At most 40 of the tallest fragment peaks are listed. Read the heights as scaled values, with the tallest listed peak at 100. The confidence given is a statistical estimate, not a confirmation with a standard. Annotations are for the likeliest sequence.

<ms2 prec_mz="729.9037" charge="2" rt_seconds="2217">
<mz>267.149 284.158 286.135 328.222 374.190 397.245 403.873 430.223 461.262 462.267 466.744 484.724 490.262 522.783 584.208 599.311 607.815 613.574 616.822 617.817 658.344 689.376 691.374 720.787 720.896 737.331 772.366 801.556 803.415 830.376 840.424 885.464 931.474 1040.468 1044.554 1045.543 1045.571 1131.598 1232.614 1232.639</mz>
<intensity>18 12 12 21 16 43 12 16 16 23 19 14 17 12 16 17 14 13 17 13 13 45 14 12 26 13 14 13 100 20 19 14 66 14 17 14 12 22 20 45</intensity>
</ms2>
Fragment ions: 461.262 -> y4, 689.376 -> y6, 803.415 -> y7, 931.474 -> y8, 1044.554 -> y9, 522.783 -> y9(2+), 1131.598 -> y10, 1232.639 -> y11, 616.822 -> y11(2+), 328.222 -> b3, 885.464 -> b8, 607.815 -> y11-18(2+), 397.245 -> b4-18, 720.896 -> parent-18(2+), 430.223 -> int(TSLQ)
Call: LITSLQNDINTVK, 99%
Formula: C63H111N17O22
Calculated monoisotopic mass: 1457.8090 Da
Precursor mass error: -11.0 ppm

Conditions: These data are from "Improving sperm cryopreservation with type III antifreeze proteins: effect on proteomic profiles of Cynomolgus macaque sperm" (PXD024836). Experimental condition: organism: Macaca fascicularis; material: sperm. enzyme=trypsin. Note that the instrument was timsTOF Pro.